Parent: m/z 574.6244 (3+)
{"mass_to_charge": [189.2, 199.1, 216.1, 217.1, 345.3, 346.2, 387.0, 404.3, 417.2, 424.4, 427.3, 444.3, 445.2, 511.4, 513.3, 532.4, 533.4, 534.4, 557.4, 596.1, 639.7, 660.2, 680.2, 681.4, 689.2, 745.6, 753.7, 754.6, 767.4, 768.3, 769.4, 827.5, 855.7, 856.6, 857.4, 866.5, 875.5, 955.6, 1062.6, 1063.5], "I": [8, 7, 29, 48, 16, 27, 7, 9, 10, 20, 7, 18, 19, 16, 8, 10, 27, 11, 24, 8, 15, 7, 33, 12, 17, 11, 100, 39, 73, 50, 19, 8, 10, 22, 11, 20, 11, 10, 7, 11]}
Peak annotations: 404.3 = y3; 533.4 = y4; 680.2 = y5; 767.4 = y6; 866.5 = y7; 1062.6 = y9; 596.1 = y10^2+; 639.7 = y11^2+; 689.2 = y12^2+; 753.7 = y13^2+; 217.1 = b2; 346.2 = b3; 445.2 = b4; 856.6 = b8; 955.6 = b9; 199.1 = b2-H2O; 427.3 = b4-H2O; 189.2 = a2; 417.2 = a4; 534.4 = y4 13C; 681.4 = y5 13C; 857.4 = b8 13C
Match: SQ(+0.98)EVSKPVVSFEQEK
Confidence: low
Precursor neutral mass: 1720.851 Da

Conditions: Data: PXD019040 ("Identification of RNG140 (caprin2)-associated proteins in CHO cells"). The sample was sourced from Rattus norvegicus. Experimental condition: strain: CHO; material: cells; genotype: stable expression of RNG140-GFP; treatment: anti-GFP immunoprecipitation; extract: immunoprecipitate, in-gel trypsin digest. Peptides were produced with trypsin as the protease. Instrument: LTQ Orbitrap Elite. The fragment scans are low resolution (about ±0.5 m/z).